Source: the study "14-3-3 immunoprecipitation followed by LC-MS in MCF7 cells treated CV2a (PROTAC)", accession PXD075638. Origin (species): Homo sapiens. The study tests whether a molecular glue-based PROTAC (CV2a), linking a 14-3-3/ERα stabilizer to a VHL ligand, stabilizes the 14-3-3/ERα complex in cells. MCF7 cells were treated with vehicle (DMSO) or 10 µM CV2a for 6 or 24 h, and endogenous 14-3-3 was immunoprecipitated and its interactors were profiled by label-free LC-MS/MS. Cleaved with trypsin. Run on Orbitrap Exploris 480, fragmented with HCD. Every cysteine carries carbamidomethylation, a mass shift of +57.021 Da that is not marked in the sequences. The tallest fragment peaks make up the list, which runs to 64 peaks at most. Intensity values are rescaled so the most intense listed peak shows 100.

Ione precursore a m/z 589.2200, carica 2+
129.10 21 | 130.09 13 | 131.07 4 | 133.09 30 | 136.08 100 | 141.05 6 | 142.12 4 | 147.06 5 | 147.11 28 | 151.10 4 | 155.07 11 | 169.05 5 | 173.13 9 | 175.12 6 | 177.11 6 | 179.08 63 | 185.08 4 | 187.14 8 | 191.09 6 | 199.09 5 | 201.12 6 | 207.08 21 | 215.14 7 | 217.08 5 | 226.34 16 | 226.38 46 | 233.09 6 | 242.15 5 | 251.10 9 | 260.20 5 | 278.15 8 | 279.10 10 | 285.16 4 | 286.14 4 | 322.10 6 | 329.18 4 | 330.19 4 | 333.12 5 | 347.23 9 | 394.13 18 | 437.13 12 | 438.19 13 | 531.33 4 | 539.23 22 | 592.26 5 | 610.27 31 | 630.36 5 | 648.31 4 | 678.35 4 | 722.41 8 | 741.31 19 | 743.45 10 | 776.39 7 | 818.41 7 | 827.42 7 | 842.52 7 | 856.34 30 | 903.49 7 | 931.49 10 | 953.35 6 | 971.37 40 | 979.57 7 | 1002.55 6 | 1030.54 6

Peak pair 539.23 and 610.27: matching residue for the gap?
The distance between the peaks is 71.04, which fits the residue mass of alanine (A), 71.04.

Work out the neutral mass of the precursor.
1176.425 Da, calculated as (m/z − 1.00728) × 2.

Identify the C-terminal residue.
It is lysine (K).

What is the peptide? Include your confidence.
[+43.0058]-YDDMATCMK
Match probability: 85%

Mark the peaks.
m/z 129.10: y1-H2O
m/z 130.09: y1-NH3
m/z 136.08: imm. Y
m/z 147.11: y1
m/z 179.08: a1
m/z 207.08: b1
m/z 278.15: y2
m/z 322.10: b2
m/z 333.12: int. ATC
m/z 437.13: b3
m/z 438.19: y3
m/z 539.23: y4
m/z 592.26: y5-H2O
m/z 610.27: y5
m/z 741.31: y6
m/z 856.34: y7
m/z 953.35: y8-H2O
m/z 971.37: y8

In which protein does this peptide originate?
14-3-3 protein theta (YWHAQ, P27348), residues 19 to 27.

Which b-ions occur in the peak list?
b1, b2 and b3.

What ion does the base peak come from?
m/z 136.08 is imm. Y: the immonium ion of tyrosine.